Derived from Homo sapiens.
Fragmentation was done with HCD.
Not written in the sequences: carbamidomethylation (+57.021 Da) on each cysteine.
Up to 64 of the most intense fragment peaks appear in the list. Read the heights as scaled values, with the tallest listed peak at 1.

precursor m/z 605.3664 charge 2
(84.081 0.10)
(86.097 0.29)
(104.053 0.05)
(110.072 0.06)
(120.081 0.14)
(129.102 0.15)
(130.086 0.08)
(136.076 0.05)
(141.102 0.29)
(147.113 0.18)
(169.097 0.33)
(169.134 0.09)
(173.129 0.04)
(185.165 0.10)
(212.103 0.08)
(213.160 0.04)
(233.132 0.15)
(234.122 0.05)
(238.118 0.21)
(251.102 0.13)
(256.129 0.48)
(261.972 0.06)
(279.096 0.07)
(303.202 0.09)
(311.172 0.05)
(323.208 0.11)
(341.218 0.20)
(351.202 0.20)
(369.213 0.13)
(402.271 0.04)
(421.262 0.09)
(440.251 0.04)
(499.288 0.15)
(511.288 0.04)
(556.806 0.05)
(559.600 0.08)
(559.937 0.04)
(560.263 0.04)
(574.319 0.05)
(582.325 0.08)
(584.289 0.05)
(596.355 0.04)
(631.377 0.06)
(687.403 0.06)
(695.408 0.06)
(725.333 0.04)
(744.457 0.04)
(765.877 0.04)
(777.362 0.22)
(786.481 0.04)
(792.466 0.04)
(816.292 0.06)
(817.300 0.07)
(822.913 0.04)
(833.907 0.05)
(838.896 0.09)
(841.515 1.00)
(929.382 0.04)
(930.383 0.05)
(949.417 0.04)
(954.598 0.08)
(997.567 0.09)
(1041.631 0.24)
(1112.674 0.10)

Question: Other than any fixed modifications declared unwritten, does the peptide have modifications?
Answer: Modifications to report: none.

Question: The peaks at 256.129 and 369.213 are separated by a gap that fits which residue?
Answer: The spacing comes out at 113.084. That corresponds to leucine or isoleucine (L/I), residue mass 113.084.

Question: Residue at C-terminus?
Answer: Lysine, K.

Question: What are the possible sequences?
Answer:
  PASLPLTQAALK [confident]

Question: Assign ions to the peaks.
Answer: 841.52 y8, 256.13 b3, 169.10 b2, 141.10 a2, 86.10 imm L/I, 1041.63 y10, 238.12 b3-H2O, 341.22 a4, 351.20 b4-H2O, 147.11 y1, 129.10 y1-H2O, 369.21 b4, 84.08 imm K-NH3, 1112.67 y11, 421.26 y8 2+, 130.09 y1-NH3, 954.60 y9, 582.33 PLTQAA internal, 631.38 y6, 440.25 PLTQ internal, 402.27 y4, 511.29 PLTQA internal, 744.46 y7, 596.36 prec-H2O 2+